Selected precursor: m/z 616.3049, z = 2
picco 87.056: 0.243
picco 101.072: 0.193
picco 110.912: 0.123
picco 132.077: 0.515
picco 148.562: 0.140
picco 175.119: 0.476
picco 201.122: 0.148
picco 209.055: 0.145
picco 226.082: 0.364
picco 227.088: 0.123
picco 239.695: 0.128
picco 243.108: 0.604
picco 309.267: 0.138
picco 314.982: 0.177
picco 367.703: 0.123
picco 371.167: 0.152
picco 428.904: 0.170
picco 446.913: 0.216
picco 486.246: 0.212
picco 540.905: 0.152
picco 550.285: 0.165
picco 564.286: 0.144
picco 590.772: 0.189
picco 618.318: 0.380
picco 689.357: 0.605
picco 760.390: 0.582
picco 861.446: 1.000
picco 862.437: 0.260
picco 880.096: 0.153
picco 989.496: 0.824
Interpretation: NQQTAASNLER
Chance of being right: 0.99
Modified residues: none
Molecular formula: C48H82N18O20
Calculated mass: 1230.5953 Da
Cleavages seen: 6 of 10
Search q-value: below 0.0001
Protein's organism: Bacillus atrophaeus
Order not fixed by the main ion series: N1-Q2, S7-E10
Annotation: 861.446 = y8, 989.496 = y9, 689.357 = y6, 243.108 = b2, 760.390 = y7, 175.119 = y1, 618.318 = y5, 226.082 = b2-NH3, 87.056 = a1, 486.246 = y9-H2O^2+, 101.072 = Imm-Q, 550.285 = y10-H2O^2+, 371.167 = b3, 227.088 = b2-NH3 isotope

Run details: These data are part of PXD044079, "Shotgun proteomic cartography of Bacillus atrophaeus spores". The origin of the sample is Bacillus atrophaeus ATCC 9372. Conditions of this sample: strain: ATCC 9372; material: spores; extract: SDS-PAGE single band, trypsin digest. Enzymatic digestion was performed using trypsin. Analysis was carried out on Q Exactive HF.